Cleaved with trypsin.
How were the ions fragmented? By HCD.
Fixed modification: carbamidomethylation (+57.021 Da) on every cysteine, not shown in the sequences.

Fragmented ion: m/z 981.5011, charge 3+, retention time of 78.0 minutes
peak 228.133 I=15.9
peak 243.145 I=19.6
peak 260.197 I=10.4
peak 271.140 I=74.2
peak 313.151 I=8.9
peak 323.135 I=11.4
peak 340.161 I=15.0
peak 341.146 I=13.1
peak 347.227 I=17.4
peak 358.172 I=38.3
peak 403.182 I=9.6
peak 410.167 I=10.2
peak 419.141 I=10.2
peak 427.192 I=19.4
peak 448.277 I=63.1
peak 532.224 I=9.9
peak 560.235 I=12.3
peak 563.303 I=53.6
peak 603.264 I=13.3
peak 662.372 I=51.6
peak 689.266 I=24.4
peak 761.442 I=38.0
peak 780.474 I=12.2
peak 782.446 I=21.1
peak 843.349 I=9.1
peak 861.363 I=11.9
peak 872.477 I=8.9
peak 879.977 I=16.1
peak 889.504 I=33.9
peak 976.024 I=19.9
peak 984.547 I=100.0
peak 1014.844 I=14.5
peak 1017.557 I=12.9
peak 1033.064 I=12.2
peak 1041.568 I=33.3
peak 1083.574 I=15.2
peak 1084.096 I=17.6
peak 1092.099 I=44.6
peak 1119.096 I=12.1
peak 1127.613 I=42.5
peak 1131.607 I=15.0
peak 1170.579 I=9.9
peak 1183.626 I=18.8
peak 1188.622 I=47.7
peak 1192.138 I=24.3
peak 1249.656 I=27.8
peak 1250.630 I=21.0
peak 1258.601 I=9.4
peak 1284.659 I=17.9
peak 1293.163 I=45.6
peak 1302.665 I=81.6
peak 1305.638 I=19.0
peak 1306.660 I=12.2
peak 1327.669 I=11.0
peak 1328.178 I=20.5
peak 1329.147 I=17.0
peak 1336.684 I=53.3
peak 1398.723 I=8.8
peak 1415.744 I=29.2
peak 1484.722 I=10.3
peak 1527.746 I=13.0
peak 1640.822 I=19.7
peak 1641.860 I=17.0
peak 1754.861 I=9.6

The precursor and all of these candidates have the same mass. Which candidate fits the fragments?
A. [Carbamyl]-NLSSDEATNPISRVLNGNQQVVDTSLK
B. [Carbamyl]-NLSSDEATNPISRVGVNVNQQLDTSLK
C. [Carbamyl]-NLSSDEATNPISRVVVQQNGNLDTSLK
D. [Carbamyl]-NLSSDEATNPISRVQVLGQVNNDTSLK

Result: A, [Carbamyl]-NLSSDEATNPISRVLNGNQQVVDTSLK. Matched b and y ions stand at 27 for A, 19 for B, 19 for C and 21 for D.

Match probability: 0.99
Ion assignments:
260.197: y_2
347.227: y_3
448.277: y_4
563.303: y_5
662.372: y_6
761.442: y_7
889.504: y_8
1017.557: y_9
1131.607: y_10
1188.622: y_11
1302.665: y_12
1415.744: y_13
984.547: y_18++
1041.568: y_19++
1092.099: y_20++
1127.613: y_21++
1192.138: y_22++
1249.656: y_23++
1293.163: y_24++
1336.684: y_25++
271.140: b_2
358.172: b_3
560.235: b_5
861.363: b_8
1527.746: b_14
1640.822: b_15
1754.861: b_16
872.477: y_8-NH3
1284.659: y_12-H2O
1398.723: y_13-NH3
976.024: y_18-NH3++
1033.064: y_19-NH3++
1083.574: y_20-NH3++
1119.096: y_21-NH3++
1183.626: y_22-NH3++
1327.669: y_25-H2O++
1328.178: y_25-NH3++
340.161: b_3-H2O
341.146: b_3-NH3
427.192: b_4-H2O
843.349: b_8-H2O
243.145: a_2
228.133: int. LN
313.151: int. TNP
403.182: int. LSSD
419.141: int. SSDE